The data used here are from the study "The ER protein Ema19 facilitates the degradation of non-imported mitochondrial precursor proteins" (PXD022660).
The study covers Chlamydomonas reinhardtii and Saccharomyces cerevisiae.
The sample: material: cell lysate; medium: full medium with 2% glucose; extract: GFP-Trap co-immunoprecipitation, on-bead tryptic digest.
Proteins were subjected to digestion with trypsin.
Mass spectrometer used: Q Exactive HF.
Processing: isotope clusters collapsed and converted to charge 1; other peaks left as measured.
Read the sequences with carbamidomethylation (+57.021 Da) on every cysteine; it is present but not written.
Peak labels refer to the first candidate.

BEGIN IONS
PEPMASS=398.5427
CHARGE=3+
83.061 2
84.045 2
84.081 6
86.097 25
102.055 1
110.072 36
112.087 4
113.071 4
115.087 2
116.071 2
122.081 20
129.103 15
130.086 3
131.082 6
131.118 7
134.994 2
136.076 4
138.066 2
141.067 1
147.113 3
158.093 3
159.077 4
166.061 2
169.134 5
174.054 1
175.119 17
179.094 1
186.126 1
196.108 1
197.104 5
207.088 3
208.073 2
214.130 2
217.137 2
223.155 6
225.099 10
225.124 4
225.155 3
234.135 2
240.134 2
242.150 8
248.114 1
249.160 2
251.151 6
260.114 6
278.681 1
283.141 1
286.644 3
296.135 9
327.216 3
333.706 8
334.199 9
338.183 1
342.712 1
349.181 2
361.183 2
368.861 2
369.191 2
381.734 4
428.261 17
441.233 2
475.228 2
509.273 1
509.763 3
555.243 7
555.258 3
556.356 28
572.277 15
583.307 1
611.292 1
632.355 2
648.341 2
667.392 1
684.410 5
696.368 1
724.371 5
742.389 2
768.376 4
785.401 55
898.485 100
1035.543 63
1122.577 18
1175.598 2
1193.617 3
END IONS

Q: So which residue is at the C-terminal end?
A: Arginine (R)

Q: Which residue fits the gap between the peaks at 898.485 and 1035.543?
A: Spacing 137.058 -> histidine (H), residue mass 137.059.

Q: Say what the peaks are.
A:
Imm-E-H2O	84.05
Imm-L/I	86.10
Imm-E	102.06
Imm-H	110.07
Imm-R-NH3	112.09
a2	131.08
b2-H2O	141.07
y1-NH3	158.09
b2	159.08
y1	175.12
b4-H2O²⁺	196.11
internal-SH-CO	197.10
internal-SH-H2O	207.09
internal-GR	214.13
internal-HL-CO	223.16
internal-SH	225.10
internal-HL	251.15
y5²⁺	286.64
b3	296.14
internal-LGR	327.22
internal-SHL	338.18
y3	361.18
y8-NH3²⁺	441.23
y4	475.23
y9-H2O²⁺	509.27
y9-NH3²⁺	509.76
y5-NH3	555.26
y5	572.28
y7-NH3	768.38
y7	785.40
y8	898.49
y9	1035.54
y10	1122.58
prec	1193.62

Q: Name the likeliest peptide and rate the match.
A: ASHLGRPNGER
Certainty: firm, 99%

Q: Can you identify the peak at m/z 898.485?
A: What appears at m/z 898.485 is y8, namely the last 8 residues (LGRPNGER), charge 1+.

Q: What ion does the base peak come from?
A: m/z 898.485, ion y8, the last 8 residues (LGRPNGER), charge 1+.

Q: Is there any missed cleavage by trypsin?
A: Missed cleavages: none.

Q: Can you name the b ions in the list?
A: b2 and b3.